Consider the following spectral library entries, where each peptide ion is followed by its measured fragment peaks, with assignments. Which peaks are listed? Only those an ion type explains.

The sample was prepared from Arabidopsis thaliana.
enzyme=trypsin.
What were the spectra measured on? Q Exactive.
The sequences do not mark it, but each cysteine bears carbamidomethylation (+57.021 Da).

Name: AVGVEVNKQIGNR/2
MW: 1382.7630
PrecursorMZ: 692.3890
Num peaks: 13
102.055 30 imm. E
143.118 81 a2
171.114 64 b2
175.120 47 y1
228.135 77 b3
346.185 41 y3
459.269 28 y4
607.334 87 y11++
715.423 37 y6
829.461 91 y7
928.529 67 y8
1057.571 100 y9
1213.647 83 y11
Confidence in the match: confident

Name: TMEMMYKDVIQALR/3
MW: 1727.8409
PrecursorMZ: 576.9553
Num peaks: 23
136.076 25 imm. Y
175.119 25 y1
205.101 100 a2
233.096 53 b2
261.090 36 int ME
263.089 8 int MM
292.166 16 int YK
359.240 21 y3
362.139 16 b3
374.120 11 int MEM-H2O
392.131 13 int MEM
471.789 14 y8++
487.300 52 y4
553.320 13 y9++
600.383 33 y5
618.840 9 y10++
619.345 11 y10++ isotope
684.361 14 y11++
699.454 30 y6
748.883 25 y12++
814.482 72 y7
942.573 39 y8
1105.636 29 y9
Confidence in the match: confident